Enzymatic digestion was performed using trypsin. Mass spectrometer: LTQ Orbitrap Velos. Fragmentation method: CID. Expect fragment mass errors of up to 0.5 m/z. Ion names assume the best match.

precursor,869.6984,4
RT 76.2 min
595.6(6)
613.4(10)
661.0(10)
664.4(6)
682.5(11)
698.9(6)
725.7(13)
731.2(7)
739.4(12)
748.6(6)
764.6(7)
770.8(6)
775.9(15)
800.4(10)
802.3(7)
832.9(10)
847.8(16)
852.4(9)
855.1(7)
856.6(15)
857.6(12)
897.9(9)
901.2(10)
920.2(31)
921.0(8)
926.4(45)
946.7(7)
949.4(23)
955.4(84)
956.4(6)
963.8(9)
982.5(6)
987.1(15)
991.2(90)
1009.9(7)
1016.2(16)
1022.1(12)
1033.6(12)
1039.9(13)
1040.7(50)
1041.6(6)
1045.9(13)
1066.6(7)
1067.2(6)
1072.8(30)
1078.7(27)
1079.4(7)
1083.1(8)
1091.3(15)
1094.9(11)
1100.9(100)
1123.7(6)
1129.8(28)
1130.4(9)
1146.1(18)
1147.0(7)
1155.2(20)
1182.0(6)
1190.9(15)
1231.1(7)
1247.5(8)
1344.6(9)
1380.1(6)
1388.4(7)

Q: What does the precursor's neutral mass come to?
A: It comes to 3474.764 Da, via (m/z − 1.00728) × 4.

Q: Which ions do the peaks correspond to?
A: 731.2 y7; 775.9 y14²⁺; 991.2 y18²⁺; 1040.7 y19²⁺; 1091.3 y20²⁺; 1155.2 y21²⁺; 1190.9 y22²⁺; 1247.5 y23²⁺; 926.4 y25³⁺; 1022.1 y28³⁺; 1045.9 y29³⁺; 613.4 b6; 963.8 b18²⁺; 1100.9 b30³⁺; 1129.8 b31³⁺; 661.0 y12²⁺ or y18³⁺; 897.9 y16²⁺ or b17-H2O²⁺; 955.4 y17²⁺ or y26³⁺

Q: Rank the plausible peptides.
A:
* IEVASLSPWLAQTVADMLTEGFQEKPKETVSA [99%]

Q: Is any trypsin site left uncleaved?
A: 1, namely after K27.

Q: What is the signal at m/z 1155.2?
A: Ion: y21²⁺. m/z: 1155.2. Corresponds to the last 21 residues (QTVADMLTEGFQEKPKETVSA), charge 2+.

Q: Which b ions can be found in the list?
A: b6, b18, b30 and b31.